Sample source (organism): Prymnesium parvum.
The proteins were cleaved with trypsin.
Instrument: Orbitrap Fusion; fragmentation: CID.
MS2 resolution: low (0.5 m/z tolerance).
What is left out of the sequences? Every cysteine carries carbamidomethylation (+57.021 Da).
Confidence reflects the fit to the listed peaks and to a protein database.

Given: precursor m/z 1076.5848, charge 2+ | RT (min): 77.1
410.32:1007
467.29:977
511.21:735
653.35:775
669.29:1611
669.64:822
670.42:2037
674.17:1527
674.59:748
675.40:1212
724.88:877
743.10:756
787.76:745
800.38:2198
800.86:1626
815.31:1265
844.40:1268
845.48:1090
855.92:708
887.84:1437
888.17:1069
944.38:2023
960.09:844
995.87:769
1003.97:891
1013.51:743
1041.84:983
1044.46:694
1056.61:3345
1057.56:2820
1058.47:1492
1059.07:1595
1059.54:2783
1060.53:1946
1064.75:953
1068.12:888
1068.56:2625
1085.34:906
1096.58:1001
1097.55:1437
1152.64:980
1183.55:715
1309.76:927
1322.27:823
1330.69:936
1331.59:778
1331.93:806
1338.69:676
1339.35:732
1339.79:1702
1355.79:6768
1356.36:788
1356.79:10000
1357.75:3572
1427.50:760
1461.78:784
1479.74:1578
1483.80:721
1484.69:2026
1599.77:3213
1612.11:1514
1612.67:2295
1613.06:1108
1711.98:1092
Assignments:
  674.17 y6
  844.40 y8
  1056.61 y10
  1355.79 y13
  1483.80 y14
  855.92 y17^2
  669.29 b7
  1096.58 b11
  1338.69 y13-NH3
  1461.78 b15-NH3
  1057.56 y10 M+1
ID: ALEQVGAKPSDLVGIGVTNQR
Match probability: 90%
Modifications: none
Formula: C92H158N28O31
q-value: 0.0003
Taxon: Prymnesium parvum
Observed mass: 2151.155 Da